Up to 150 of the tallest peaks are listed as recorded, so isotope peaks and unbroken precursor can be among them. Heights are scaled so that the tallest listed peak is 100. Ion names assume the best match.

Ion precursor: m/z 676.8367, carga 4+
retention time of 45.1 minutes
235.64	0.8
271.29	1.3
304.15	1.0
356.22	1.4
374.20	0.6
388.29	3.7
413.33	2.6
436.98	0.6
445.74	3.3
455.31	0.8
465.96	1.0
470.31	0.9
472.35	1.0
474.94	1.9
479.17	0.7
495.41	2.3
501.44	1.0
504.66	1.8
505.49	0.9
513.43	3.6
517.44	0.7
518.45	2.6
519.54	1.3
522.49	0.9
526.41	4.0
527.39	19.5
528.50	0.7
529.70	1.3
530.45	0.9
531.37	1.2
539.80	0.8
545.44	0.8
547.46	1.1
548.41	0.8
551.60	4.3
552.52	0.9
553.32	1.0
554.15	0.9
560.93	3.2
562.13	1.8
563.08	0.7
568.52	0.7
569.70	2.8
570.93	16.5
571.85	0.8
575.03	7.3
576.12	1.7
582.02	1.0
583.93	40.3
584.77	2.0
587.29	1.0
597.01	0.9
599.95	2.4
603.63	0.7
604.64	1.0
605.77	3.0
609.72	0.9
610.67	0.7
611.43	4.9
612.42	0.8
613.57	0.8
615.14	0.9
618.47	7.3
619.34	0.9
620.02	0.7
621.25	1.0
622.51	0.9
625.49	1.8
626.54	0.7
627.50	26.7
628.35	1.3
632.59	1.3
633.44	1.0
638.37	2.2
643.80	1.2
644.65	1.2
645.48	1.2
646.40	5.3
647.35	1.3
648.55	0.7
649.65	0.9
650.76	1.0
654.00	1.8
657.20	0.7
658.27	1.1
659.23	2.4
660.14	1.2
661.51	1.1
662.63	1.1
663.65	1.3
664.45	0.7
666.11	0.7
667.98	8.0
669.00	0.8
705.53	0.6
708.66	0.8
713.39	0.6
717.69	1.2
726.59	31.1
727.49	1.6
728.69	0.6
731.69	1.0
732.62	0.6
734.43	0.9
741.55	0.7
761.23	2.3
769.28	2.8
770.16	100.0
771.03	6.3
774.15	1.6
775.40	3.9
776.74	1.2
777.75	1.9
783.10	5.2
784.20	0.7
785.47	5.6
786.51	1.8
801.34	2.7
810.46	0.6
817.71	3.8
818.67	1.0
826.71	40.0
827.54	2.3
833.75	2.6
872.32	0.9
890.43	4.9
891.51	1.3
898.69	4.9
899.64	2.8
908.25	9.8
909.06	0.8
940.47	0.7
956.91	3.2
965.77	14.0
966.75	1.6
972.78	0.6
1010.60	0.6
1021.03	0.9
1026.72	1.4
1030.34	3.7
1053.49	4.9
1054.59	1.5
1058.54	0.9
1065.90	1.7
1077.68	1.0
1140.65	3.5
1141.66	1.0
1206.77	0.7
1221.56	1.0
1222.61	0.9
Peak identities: 388.29 b6(2+); 413.33 y3; 526.41 y4; 527.39 b8(2+); 570.93 y9(2+); 583.93 b9(2+); 627.50 b10(2+) or y10(2+); 646.40 b5; 647.35 b5 M+1; 667.98 b11-H2O(2+) or y11-H2O(2+); 726.59 y12(2+) or b12(2+); 770.16 y13(2+); 775.40 b6; 783.10 b13(2+); 785.47 y6; 786.51 y6 M+1; 826.71 y14(2+); 890.43 b7; 891.51 b7 M+1; 898.69 y7; 899.64 y7 M+1; 908.25 y15(2+); 965.77 y16(2+); 1030.34 y17(2+); 1053.49 b8; 1054.59 b8 M+1; 1140.65 y9; 1141.66 y9 M+1
Possible sequences: {"RM(+15.99)PC(+71.04)AEDYLSVVLNQLC(+57.02)VLHEK": "60%", "RMP(+15.99)C(+71.04)AEDYLSVVLNQLC(+57.02)VLHEK": "5%"}
These differ only in where the modification sits.

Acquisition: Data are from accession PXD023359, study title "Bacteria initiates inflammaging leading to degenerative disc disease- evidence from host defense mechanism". The sample is from Homo sapiens. Conditions of this sample: clinical group: degenerated disc. Protease for the digest: trypsin. Measured on LTQ Orbitrap Velos (CID). Expect fragment mass errors of up to 0.5 m/z.